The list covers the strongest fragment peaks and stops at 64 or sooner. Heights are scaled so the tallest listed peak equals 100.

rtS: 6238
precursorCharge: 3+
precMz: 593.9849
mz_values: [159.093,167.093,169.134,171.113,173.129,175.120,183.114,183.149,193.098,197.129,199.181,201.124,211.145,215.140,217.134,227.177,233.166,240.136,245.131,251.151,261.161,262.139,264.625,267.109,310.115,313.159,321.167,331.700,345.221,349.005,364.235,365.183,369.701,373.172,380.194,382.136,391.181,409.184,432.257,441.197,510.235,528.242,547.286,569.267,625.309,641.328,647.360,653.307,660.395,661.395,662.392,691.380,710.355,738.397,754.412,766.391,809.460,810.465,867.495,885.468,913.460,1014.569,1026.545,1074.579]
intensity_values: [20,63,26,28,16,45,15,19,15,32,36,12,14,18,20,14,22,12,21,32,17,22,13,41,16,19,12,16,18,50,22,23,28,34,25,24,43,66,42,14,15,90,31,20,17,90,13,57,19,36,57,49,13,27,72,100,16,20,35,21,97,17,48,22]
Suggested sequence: VDH[Carbamidomethyl]PFLFLILHEDK
P(correct): 0.50
Could also be: [Carbamidomethyl]-VDHPFLFLILHEDK - 0.15; VD[Carbamidomethyl]HPFLFLILHEDK - 0.05
The fragments leave the site open.
Observed mass: 1778.933 Da
Fragment assignments (top candidate): internal LI-CO 199.181 | internal PF-CO 217.134 | internal LI 227.177 | internal FL-CO 233.166 | internal PF 245.131 | internal LH 251.151 | internal FL 261.161 | y2+ 262.139 | y4++ 264.625 | internal HE 267.109 | internal DH[Carbamidomethyl] 310.115 | y5++ 321.167 | internal ILH 364.235 | y3-H2O+ 373.172 | internal LHE 380.194 | internal HED 382.136 | y3+ 391.181 | b3+ 409.184 | y4-H2O+ 510.235 | y4+ 528.242 | a5+ 625.309 | y5+ 641.328 | b5+ 653.307 | a6+ 738.397 | y6+ 754.412 | b6+ 766.391 | y7+ 867.495 | a7+ 885.468 | b7+ 913.460 | y8+ 1014.569 | b8+ 1026.545

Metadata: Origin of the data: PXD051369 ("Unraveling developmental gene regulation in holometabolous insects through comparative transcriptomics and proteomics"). The sample originates from Bombyx mori. The sample: material: whole animal; time: pupa, day 3 post-pupation; stage: pupa. Peptides were produced with trypsin as the protease. Spectra from Orbitrap Exploris 480, fragmentation method HCD.